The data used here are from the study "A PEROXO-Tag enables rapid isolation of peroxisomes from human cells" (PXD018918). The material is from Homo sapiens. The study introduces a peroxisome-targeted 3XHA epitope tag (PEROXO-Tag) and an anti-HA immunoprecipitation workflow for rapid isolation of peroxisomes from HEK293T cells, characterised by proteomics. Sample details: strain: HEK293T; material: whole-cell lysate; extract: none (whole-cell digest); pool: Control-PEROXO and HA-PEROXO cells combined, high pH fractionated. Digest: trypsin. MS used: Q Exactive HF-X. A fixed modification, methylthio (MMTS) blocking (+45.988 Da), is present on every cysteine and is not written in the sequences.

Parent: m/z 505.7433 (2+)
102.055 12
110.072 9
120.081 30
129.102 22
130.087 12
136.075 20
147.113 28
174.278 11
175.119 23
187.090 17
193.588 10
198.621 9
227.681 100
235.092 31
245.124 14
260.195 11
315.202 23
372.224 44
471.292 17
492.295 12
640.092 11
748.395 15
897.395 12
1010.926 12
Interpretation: ICNYVGPAK
Certainty: 0.99
Not ruled out: none close
Molecular formula: C44H71N11O12S2
Precursor error: -0.5 ppm
Matched intensity: 44%
Backbone bonds with an ion: 6 of 8
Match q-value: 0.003
Protein match: Nuclear factor NF-kappa-B p105 subunit (NFKB1, P19838)
Position in protein: 86-94
Organism: Homo sapiens
Precursor neutral mass: 1009.472 Da
Peak identities:
y1-H2O 129.102
y1-NH3 130.087
Y immonium 136.075
y1 147.113
a2 235.092
y3 315.202
y4 372.224
y5 471.292
y7 748.395
y8 897.395